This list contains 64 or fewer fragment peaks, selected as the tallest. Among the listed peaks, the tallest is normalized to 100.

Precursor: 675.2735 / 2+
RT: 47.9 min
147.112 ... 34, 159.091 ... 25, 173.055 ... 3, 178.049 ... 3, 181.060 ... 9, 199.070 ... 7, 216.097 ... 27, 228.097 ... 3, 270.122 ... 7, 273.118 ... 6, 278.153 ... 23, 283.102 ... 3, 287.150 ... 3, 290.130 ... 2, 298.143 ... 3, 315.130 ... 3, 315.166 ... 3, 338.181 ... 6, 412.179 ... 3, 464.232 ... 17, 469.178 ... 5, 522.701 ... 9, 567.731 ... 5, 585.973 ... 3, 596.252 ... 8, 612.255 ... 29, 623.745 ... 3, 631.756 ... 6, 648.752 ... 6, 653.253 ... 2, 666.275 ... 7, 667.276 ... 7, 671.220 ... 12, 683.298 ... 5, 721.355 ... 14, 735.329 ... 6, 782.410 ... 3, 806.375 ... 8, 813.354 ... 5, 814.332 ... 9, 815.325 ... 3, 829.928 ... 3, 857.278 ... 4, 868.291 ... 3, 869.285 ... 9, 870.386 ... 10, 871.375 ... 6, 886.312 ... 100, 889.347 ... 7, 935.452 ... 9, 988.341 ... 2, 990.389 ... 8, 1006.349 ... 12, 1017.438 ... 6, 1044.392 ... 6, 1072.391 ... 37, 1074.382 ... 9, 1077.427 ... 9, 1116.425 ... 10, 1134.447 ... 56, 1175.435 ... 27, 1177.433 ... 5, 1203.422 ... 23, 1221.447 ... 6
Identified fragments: 147.112: y1 +K, 278.153: y2 +M, 464.232: y3 +W, 889.347: y7, 990.389: y8 +T, 1077.427: y9 +S, 1134.447: y10 +G, 567.731: y10 2+, 631.756: y11 2+ +Q, 216.097: b2 +SQ, 273.118: b3 +G, 886.312: b9, 1072.391: b10 +W, 1203.422: b11 +M, 199.070: b2-NH3, 869.285: b9-NH3, 1044.392: a10, 1175.435: a11, 159.091: W immonium
What it could be: {"SQGSTSNSDWMK with a sodium ion in place of a proton (+21.982 Da) (unlocalised)": "probable"}
From protein: Microtubule-associated protein 1B (Map1b, P15205)
Residues: 336-347
Organism: Rattus norvegicus

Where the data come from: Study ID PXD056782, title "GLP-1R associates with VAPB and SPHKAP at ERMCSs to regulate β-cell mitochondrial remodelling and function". Material from Rattus norvegicus was analysed. Anti-FLAG bead pull-down of SNAP/FLAG-hGLP-1R from INS-1 832/3 lysates; on-bead trypsin digestion in 1 M urea, C18 desalting; nano-LC on 75 cm C18 column, 90 min gradient; Q Exactive positive-mode DDA top-12 HCD. Recorded for this sample: material: beta cell line (insulinoma cells); extract: anti-FLAG co-immunoprecipitate, on-bead tryptic digest. Enzymatic digestion was performed using trypsin. Instrument and fragmentation method: Q Exactive, HCD.